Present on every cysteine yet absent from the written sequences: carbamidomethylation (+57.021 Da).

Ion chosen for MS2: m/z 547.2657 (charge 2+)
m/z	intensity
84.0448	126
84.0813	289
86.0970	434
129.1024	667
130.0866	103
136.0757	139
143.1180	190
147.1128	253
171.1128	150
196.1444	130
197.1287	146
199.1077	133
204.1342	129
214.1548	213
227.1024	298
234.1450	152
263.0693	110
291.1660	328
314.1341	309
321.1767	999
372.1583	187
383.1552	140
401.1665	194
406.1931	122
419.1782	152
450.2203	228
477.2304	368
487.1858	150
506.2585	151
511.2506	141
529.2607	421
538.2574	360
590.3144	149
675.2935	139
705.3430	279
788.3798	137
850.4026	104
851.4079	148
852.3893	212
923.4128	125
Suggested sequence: QIM[+15.9949]DIADSGK
Confidence in the match: very strong, 99%
Next best: none
Modifications: oxidation on M3; Formula: C44H76N12O18S; Mass error: +4.3 ppm; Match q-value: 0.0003; Source protein: Uncharacterized protein (PBR_1993, D8DWG0); Taxon: Segatella baroniae; Observed mass: 1092.517 Da; Residues the ladder does not order: Q1-M3
Interpreted peaks: y1 at 147.1128; y2 at 204.1342; y3 at 291.1660; y4 at 406.1931; y5 at 477.2304; y6 at 590.3144; y7 at 705.3430; y1-H2O at 129.1024; y1-NH3 at 130.0866; y8-CH4SO at 788.3798; b3-NH3 at 372.1583; b4-NH3 at 487.1858; a2 at 214.1548; precursor-H2O^2 at 538.2574; imm. Q-NH3 at 84.0448; imm. K-NH3 at 84.0813; imm. L/I at 86.0970

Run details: Organism of origin: Segatella baroniae B14. Recorded for this sample: strain: B14; material: cells; medium: M2-B. Digestion enzyme: trypsin. Spectra from Q Exactive HF, fragmentation method HCD.